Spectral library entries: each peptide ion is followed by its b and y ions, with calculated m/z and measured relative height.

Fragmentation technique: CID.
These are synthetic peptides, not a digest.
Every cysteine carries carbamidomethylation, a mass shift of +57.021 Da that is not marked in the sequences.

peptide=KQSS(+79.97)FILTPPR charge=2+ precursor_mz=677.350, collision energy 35
257.161 30 <b2>
272.172 40 <y2>
292.182 10 <y5^2>
344.193 20 <b3>
369.224 999 <y3>
470.272 360 <y4>
493.241 10 <b8^2>
505.757 130 <y8^2>
511.191 40 <b4>
541.768 579 <b9^2>
549.273 70 <y9^2>
583.356 490 <y5>
590.294 50 <b10^2>
613.302 340 <y10^2>
658.260 70 <b5>
696.440 50 <y6>
771.344 60 <b6>
843.509 140 <y7>
884.428 190 <b7>
985.475 430 <b8>
1010.507 30 <y8>
1082.528 10 <b9>
1097.539 50 <y9>

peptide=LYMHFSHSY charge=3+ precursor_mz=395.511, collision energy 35
182.081 20 <y1>
269.113 90 <y2>
273.131 30 <b4^2>
277.155 100 <b2>
320.640 30 <y5^2>
389.169 110 <y6^2>
454.690 679 <y7^2>
458.710 70 <b7^2>
493.204 20 <y4>
502.226 40 <b8^2>
536.221 999 <y8^2>
640.273 60 <y5>
777.331 10 <y6>

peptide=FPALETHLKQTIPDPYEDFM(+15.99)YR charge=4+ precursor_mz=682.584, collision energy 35
316.166 30 <b3>
338.182 60 <y2>
374.160 30 <y5^2>
389.217 20 <b10^3>
398.703 10 <b7^2>
429.250 70 <b4>
438.681 40 <y6^2>
455.245 30 <b8^2>
460.594 20 <b12^3>
485.218 90 <y3>
492.945 20 <b13^3>
519.293 30 <b9^2>
520.213 30 <y7^2>
531.287 250 <b14^3>
558.292 50 <b5>
563.638 360 <b15^3>
568.740 949 <y8^2>
583.322 20 <b10^2>
606.950 40 <y14^3>
617.993 729 <b16^3>
626.253 60 <y9^2>
632.286 180 <y4>
633.846 150 <b11^2>
644.645 40 <y15^3>
659.340 60 <b6>
661.007 999 <b17^3>
674.779 200 <y10^2>
690.388 390 <b12^2>
699.349 260 <b18^3>
724.014 60 <y17^3>
731.321 40 <y11^2>
738.914 50 <b13^2>
747.313 500 <y5>
748.372 240 <b19^3>
767.028 10 <y18^3>
781.845 20 <y12^2>
796.399 779 <b7>
797.384 300 <b20^3>
804.723 30 <y19^3>
828.402 100 <y20^3>
844.954 140 <b15^2>
845.875 150 <y13^2>
851.738 80 <b21^3>
860.753 50 <y21^3>
876.356 589 <y6>
909.483 70 <b8>
926.486 280 <b16^2>
966.464 40 <y15^2>
991.007 70 <b17^2>
1037.578 20 <b9>
1039.419 70 <y7>
1048.520 70 <b18^2>
1122.055 20 <b19^2>
1136.472 90 <y8>
1195.572 20 <b20^2>
1348.551 10 <y10>

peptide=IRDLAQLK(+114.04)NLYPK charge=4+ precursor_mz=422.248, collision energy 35
135.600 60 <b2^2>
147.113 70 <y1>
193.113 20 <b3^2>
204.118 30 <y3^2>
244.166 480 <y2>
249.655 70 <b4^2>
260.660 60 <y4^2>
270.192 30 <b2>
285.174 450 <b5^2>
292.836 50 <y6^3>
317.682 70 <y5^2>
330.531 70 <y7^3>
349.203 460 <b6^2>
351.545 230 <b8^3>
373.217 280 <y8^3>
385.219 140 <b3>
389.560 160 <b9^3>
396.896 180 <y9^3>
405.745 270 <b7^2>
407.229 539 <y3>
427.254 20 <b10^3>
434.591 30 <y10^3>
438.751 360 <y6^2>
472.933 210 <y11^3>
481.609 100 <b11^3>
495.293 999 <y7^2>
498.303 290 <b4>
520.313 430 <y4>
524.967 130 <y12^3>
526.814 120 <b8^2>
559.322 829 <y8^2>
569.341 260 <b5>
583.836 150 <b9^2>
594.840 190 <y9^2>
634.356 170 <y5>
640.378 240 <b10^2>
651.382 10 <y10^2>
697.399 120 <b6>
721.909 20 <b11^2>
810.483 30 <b7>